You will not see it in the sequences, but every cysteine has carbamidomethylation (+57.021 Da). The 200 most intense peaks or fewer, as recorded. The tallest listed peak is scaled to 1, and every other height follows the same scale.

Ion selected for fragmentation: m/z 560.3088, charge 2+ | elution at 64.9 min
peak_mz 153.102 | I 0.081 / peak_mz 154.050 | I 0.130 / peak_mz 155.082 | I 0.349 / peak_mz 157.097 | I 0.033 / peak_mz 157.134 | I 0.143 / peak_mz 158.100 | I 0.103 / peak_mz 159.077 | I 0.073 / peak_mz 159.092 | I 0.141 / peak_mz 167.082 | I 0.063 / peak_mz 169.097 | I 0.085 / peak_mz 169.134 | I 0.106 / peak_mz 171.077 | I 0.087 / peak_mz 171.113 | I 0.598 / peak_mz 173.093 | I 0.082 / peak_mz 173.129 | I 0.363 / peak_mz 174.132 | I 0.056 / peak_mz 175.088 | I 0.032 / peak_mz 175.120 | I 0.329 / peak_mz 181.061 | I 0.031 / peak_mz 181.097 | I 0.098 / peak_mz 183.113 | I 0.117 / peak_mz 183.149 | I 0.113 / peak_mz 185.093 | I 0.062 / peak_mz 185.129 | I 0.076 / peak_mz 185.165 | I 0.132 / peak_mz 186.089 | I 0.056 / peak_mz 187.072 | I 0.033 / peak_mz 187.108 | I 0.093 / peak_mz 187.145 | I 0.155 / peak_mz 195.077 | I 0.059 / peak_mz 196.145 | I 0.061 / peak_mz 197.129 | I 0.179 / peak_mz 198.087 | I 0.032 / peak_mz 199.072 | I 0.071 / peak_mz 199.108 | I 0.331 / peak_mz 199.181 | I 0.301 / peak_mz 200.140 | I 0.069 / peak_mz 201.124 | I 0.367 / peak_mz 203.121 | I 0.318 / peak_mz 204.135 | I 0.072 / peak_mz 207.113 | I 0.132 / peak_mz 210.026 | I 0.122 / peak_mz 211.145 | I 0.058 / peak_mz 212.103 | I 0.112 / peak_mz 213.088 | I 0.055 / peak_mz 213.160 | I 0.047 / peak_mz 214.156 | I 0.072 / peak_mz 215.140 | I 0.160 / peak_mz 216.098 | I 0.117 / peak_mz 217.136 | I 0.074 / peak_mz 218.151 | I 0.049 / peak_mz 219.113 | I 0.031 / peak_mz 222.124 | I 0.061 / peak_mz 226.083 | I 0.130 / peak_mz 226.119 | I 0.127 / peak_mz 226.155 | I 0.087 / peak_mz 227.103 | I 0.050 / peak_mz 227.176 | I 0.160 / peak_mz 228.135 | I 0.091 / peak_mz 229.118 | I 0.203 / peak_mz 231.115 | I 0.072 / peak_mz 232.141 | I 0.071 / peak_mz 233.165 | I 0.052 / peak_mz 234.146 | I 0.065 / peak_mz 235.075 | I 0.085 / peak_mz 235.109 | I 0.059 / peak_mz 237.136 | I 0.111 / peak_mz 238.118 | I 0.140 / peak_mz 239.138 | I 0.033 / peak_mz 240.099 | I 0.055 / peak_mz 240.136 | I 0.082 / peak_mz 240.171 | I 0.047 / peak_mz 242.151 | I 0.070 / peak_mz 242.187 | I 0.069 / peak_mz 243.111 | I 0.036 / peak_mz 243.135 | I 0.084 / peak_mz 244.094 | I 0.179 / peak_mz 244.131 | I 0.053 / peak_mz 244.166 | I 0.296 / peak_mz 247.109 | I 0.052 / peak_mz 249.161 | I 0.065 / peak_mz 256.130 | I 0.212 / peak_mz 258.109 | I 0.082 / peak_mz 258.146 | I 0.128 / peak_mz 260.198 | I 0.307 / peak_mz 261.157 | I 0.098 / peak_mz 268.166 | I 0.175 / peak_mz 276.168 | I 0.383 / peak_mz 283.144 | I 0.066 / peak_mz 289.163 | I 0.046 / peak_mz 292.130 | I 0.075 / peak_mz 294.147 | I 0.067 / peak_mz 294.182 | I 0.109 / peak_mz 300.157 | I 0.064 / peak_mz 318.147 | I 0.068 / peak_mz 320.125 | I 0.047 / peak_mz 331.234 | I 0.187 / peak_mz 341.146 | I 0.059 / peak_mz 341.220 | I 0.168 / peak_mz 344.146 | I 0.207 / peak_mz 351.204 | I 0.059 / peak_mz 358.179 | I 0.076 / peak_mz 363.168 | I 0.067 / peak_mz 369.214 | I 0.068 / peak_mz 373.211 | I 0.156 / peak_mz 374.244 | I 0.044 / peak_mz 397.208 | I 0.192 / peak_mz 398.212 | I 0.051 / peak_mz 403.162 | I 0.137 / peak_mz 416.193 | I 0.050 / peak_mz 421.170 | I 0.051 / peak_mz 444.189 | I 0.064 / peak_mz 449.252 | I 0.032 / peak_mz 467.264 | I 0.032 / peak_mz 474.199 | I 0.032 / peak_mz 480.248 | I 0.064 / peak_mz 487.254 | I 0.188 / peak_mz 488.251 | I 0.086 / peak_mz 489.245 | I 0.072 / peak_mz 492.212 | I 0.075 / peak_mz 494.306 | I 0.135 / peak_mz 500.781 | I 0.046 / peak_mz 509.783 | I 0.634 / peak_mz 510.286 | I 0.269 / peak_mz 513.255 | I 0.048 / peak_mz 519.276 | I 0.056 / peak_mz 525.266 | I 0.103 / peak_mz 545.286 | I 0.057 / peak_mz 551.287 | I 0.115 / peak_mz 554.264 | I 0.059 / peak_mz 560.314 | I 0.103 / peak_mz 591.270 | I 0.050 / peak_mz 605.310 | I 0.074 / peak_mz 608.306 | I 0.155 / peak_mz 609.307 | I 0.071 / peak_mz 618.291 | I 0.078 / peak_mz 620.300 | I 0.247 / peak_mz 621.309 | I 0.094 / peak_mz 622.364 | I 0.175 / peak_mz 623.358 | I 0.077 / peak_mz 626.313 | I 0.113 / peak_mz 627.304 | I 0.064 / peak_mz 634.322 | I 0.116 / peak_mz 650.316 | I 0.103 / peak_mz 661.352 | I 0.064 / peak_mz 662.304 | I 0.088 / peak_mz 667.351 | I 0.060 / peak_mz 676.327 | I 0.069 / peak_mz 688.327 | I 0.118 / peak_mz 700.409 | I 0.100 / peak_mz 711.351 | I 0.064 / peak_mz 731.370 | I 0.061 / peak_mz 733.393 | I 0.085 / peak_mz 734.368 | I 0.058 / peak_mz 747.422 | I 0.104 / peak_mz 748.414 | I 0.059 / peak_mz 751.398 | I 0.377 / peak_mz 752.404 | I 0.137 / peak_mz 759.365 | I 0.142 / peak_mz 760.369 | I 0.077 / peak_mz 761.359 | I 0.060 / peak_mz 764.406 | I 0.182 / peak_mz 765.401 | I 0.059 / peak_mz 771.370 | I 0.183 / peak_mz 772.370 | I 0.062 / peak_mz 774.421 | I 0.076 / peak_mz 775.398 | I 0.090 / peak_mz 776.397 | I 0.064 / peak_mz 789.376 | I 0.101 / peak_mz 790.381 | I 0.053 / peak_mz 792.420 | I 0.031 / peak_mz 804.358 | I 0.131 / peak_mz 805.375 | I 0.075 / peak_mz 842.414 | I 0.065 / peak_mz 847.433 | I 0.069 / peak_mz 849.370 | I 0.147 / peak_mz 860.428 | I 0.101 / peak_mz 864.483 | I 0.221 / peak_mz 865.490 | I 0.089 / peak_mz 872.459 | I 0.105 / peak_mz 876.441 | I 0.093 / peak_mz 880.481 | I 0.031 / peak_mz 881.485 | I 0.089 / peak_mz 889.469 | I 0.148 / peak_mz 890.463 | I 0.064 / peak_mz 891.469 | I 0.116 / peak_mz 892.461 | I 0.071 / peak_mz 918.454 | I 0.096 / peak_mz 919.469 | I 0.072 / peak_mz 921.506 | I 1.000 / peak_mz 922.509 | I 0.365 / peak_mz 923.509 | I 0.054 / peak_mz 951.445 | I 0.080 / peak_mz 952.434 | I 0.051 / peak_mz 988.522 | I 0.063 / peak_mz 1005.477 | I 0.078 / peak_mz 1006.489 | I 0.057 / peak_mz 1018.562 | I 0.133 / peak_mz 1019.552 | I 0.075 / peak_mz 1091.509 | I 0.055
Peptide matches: {"TPGLEQYAIK": "99%"}
Molecular formula: C51H82N12O16; Monoisotopic mass: 1118.5972 Da; Matched intensity: 35%; Bonds covered: 8 of 9; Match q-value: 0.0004
Peak assignments: 260.198 (y2 +IK), 331.234 (y3 +A), 494.306 (y4 +Y), 622.364 (y5 +Q), 751.398 (y6 +E), 864.483 (y7 +L), 921.506 (y8 +G), 1018.562 (y9 +P), 509.783 (y9^2), 199.108 (b2 +TP), 256.130 (b3 +G), 369.214 (b4 +L), 626.313 (b6 +EQ), 789.376 (b7 +Y), 860.428 (b8 +A), 242.187 (y2-H2O), 733.393 (y6-H2O), 734.368 (y6-NH3), 500.781 (y9-H2O^2), 181.097 (b2-H2O), 238.118 (b3-H2O), 351.204 (b4-H2O), 480.248 (b5-H2O), 608.306 (b6-H2O), 771.370 (b7-H2O), 842.414 (b8-H2O), 171.113 (a2), 228.135 (a3), 341.220 (a4), 268.166 (int(PGL)), 300.157 (int(GLE)), 363.168 (int(QYA)), 397.208 (int(PGLE)), 403.162 (int(EQY-H2O)), 421.170 (int(EQY)), 492.212 (int(EQYA)), 525.266 (int(PGLEQ)), 688.327 (int(PGLEQY)), 398.212 (int(PGLE) iso1), 510.286 (y9^2 iso1), 609.307 (b6-H2O iso1), 752.404 (y6 iso1), 772.370 (b7-H2O iso1), 790.381 (b7 iso1), 865.490 (y7 iso1), 922.509 (y8 iso1), 923.509 (y8 iso2)

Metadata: Proteins were subjected to digestion with trypsin. The measurements were made on Q Exactive.